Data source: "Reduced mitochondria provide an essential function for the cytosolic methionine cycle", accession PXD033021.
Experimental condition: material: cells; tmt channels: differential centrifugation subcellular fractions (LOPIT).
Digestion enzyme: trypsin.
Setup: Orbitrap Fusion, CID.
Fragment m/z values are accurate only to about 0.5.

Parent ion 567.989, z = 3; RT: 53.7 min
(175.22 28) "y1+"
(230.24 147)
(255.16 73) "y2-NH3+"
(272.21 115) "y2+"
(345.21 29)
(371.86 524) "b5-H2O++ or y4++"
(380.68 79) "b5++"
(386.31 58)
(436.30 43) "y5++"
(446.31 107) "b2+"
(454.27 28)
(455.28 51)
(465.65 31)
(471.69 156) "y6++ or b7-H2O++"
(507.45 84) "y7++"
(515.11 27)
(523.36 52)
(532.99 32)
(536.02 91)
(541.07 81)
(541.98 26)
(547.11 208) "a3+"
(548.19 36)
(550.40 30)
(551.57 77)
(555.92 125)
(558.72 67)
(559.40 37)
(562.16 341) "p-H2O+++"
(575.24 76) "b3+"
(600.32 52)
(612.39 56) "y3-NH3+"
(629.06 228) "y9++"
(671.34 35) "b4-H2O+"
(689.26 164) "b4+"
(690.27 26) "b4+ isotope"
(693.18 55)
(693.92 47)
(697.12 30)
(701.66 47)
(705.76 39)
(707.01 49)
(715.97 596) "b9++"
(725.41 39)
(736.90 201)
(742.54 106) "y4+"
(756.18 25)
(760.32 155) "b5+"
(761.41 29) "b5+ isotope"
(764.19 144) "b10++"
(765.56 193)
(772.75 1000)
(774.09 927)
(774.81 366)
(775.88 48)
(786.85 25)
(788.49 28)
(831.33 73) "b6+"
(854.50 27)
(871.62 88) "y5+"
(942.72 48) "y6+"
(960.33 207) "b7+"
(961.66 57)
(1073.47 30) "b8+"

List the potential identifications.
(tmt)-SEENAAEIK(tmt)PR (0.99)

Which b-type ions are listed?
b2, b3, b4, b5, b6, b7, b8, b9 and b10.

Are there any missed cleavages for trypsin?
Count: 0.